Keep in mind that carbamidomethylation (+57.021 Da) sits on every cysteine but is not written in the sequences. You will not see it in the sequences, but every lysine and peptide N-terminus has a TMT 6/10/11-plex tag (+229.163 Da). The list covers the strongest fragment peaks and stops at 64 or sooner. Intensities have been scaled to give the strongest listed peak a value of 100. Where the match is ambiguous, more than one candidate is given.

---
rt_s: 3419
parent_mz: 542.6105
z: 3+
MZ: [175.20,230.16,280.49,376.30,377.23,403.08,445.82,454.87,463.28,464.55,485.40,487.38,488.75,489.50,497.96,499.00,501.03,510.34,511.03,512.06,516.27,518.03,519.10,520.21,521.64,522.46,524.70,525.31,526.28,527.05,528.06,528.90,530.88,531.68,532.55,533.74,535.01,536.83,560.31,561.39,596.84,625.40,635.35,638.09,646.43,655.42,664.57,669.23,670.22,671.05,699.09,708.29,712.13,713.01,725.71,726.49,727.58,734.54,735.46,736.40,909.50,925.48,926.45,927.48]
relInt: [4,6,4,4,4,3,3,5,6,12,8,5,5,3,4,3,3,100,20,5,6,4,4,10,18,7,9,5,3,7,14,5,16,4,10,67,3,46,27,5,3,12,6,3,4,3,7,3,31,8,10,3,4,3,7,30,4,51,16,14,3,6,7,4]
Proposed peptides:
* FGGSGTSSRPSSNR (confidence 99%)
Mods: only the fixed ones
Molecular formula: C63[13C]4H109N22[15N]O24
Theoretical neutral mass: 1624.8120 Da
Bonds covered: 7 of 13
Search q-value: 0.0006
Source protein: Vimentin (Vim, P31000)
Residues: 15-28
Stretches of unproven order: G3-G5, S7-R9, P10-S11, S12-N13
Annotated peaks: 175.20 y1, 376.30 y3, 560.31 y5, 445.82 y8²⁺, 596.84 y12²⁺, 625.40 y13²⁺, 635.35 b5, 533.74 b9²⁺, 726.49 b13²⁺, 524.70 y10²⁺ or b9-H2O²⁺, 536.83 prec-H2O³⁺, 561.39 y5+i

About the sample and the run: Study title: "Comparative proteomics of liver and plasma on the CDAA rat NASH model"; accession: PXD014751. In terms of species, the sample is from Rattus norvegicus. Recorded for this sample: strain: Han Wistar (RjHan:WI); time: 12 weeks on diet; diet: CDAA and CSAA animals mixed in one TMT plex. The protease here was trypsin. Instrument: Orbitrap Fusion Lumos, CID. Fragment tolerance: 0.5 m/z.